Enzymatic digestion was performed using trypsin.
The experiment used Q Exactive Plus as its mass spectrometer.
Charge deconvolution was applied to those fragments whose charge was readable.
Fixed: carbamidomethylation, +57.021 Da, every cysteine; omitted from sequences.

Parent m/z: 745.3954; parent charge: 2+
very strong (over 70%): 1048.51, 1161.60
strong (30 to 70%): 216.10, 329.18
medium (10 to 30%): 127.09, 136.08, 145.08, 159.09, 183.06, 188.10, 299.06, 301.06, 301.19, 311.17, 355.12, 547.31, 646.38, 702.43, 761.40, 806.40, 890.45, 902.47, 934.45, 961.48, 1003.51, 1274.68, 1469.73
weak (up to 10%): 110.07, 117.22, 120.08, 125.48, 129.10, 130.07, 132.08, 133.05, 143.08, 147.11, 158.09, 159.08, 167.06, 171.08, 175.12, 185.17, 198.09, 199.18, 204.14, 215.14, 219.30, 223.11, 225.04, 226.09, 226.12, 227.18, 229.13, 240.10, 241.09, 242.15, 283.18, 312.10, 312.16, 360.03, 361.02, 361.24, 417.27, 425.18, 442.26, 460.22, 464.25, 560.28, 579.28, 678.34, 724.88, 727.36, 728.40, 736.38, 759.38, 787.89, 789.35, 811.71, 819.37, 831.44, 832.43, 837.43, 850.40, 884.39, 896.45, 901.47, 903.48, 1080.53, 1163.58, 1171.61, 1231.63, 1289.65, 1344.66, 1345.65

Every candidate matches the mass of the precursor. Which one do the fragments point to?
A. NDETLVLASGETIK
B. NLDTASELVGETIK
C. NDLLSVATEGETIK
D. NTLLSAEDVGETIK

D

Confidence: probable
Peaks accounted for:
1048.51  y10+
1161.60  y11+
216.10  b2+
329.18  b3+
311.17  b3-H2O+
961.48  y9+
646.38  y6+
890.45  y8+
547.31  y5+
1274.68  y12+
188.10  a2+
301.19  a3+
761.40  y7+
198.09  b2-H2O+
129.10  y1-H2O+
199.18  int LL-CO
147.11  y1+
227.18  int LL
442.26  b4+
736.38  precursor-H2O++
361.24  y3+
215.14  int TL
312.16  b3-NH3+